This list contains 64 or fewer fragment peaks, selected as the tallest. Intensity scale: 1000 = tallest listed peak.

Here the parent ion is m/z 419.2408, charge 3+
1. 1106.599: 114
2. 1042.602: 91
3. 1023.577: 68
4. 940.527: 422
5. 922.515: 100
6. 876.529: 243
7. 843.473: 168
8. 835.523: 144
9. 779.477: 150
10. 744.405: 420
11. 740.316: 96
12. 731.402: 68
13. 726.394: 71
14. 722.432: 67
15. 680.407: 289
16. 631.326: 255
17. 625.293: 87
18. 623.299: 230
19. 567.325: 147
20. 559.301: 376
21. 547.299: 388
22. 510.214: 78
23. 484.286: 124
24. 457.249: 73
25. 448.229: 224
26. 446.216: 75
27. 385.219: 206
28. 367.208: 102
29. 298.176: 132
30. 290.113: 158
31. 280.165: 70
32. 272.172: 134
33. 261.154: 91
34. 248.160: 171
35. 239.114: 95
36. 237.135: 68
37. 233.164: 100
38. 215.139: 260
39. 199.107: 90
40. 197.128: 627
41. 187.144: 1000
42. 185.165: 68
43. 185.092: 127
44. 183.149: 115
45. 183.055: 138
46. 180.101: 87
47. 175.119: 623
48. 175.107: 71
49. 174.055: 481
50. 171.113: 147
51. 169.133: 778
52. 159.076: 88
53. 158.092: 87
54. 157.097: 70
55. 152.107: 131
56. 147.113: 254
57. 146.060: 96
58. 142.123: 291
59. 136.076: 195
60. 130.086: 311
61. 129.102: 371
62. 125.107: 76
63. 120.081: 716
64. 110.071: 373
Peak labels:
147.113 → y1+ +K
248.160 → y2+ +T
385.219 → y3+ +H
484.286 → y4+ +V
631.326 → y5+ +M(+15.99)
744.405 → y6+ +L
843.473 → y7+ +V
940.527 → y8+ +P
215.139 → b2+ +LT
129.102 → y1-H2O+
130.086 → y1-NH3+
367.208 → y3-H2O+
567.325 → y5-CH4SO+
680.407 → y6-CH4SO+
726.394 → y6-H2O+
779.477 → y7-CH4SO+
876.529 → y8-CH4SO+
922.515 → y8-H2O+
197.128 → b2-H2O+
298.176 → b3-H2O+
187.144 → a2+
457.249 → internal PVLM(+15.99)
110.071 → imm(H)
Rank 1: LTTPVLM(+15.99)VHTK
Reliability: 99%
Competing matches: none found
Modified residues: oxidation on M7
Matched intensity: 46%
Precursor neutral mass: 1254.701 Da
Order taken from the database: L1-T2

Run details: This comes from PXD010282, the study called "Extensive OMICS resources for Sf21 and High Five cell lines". The study covers Spodoptera frugiperda and Trichoplusia ni. Conditions of this sample: strain: Sf21; material: cells; extract: tryptic peptides, high pH reversed-phase prefractionated; method: MaxQuant Andromeda peak list, HCD FTMS. Protease: trypsin. Note that fragments of known charge are reported as if singly charged.